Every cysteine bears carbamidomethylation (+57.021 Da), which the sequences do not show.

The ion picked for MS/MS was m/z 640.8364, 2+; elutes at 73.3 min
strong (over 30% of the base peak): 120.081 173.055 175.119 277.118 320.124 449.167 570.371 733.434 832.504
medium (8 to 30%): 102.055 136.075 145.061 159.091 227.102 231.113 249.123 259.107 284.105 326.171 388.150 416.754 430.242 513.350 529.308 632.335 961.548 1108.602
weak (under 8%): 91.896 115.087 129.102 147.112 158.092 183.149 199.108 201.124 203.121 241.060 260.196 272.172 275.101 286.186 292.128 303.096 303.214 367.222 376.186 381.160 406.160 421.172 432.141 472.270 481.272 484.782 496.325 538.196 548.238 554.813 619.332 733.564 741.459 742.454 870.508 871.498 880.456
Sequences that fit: {"[Carbamyl]-EFEVYGPIKR": "firm"}
Mods: carbamylation on the N-terminus; Chemical formula: C59H89N15O17; Precursor mass error: +1.7 ppm; Explained intensity: 74%; Cleavages seen: 8 of 9; Source protein: U1 small nuclear ribonucleoprotein 70 kDa (SNRNP70, P08621); Taxon: Homo sapiens; Order not shown by the fragments: P7-I8
Annotated peaks:
- 175.119: y1 +R
- 303.214: y2 +K
- 513.350: y4 +PI
- 570.371: y5 +G
- 733.434: y6 +Y
- 367.222: y6++
- 832.504: y7 +V
- 416.754: y7++
- 961.548: y8 +E
- 481.272: y8++
- 554.813: y9++ +F
- 173.055: b1 +[Carbamyl]-E
- 320.124: b2 +F
- 449.167: b3 +E
- 548.238: b4 +V
- 158.092: y1-NH3
- 286.186: y2-NH3
- 496.325: y4-NH3
- 472.270: y8-H2O++
- 145.061: a1
- 292.128: a2
- 421.172: a3
- 249.123: internal FE-CO
- 259.107: internal FE-H2O
- 277.118: internal FE
- 376.186: internal FEV
- 102.055: imm. E
- 120.081: imm. F
- 136.075: imm. Y

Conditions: The specimen is from Homo sapiens. Sample details: material: cultured cells; fraction: HILIC fraction 10. Digest: trypsin. The fragmentation method was HCD.